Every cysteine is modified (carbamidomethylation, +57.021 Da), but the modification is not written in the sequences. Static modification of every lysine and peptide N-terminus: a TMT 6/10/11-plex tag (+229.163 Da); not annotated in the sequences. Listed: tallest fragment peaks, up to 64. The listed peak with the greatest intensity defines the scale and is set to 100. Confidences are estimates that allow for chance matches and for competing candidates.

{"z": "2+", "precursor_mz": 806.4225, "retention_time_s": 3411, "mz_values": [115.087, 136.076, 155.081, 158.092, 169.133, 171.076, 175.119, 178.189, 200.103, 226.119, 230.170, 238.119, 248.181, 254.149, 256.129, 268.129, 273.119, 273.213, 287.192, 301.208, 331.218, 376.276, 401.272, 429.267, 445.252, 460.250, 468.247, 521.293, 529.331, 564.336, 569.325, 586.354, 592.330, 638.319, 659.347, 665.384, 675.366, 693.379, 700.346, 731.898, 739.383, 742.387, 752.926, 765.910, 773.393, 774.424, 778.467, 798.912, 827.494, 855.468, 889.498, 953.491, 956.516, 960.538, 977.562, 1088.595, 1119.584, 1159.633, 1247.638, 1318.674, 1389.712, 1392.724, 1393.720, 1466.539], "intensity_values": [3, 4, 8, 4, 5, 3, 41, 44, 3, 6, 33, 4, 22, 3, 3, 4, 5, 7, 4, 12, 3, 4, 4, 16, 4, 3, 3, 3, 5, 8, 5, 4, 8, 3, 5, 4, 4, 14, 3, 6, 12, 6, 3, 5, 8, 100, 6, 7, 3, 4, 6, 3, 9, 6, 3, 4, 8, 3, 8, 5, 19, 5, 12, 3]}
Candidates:
1. AQYTLM(+15.99)AQAVDR (confidence 99%)
Monoisotopic mass: 1610.8289 Da | Precursor mass error: +0.9 ppm | Explained intensity: 57% | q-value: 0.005 | Protein: Cadherin-11 (CDH11, P55287) | Location: 122-133 | Species: Homo sapiens
Fragment annotation:
175.119,y1
460.250,y4
659.347,y6
301.208,b1
429.267,b2
592.330,b3
693.379,b4
953.491,b6
158.092,y1-NH3
273.119,y2-NH3
742.387,y7-CH4SO
855.468,y8-CH4SO
956.516,y9-CH4SO
1119.584,y10-CH4SO
1247.638,y11-CH4SO
675.366,b4-H2O
889.498,b6-CH4SO
960.538,b7-CH4SO
1088.595,b8-CH4SO
1159.633,b9-CH4SO
273.213,a1
401.272,a2
564.336,a3
665.384,a4
774.424,precursor-CH4SO++
136.076,immonium Y
230.170,intact tag

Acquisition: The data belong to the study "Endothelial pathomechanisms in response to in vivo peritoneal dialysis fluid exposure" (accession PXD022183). Taxon: Homo sapiens. Digestion protease: trypsin. Spectra from Q Exactive, fragmentation method HCD.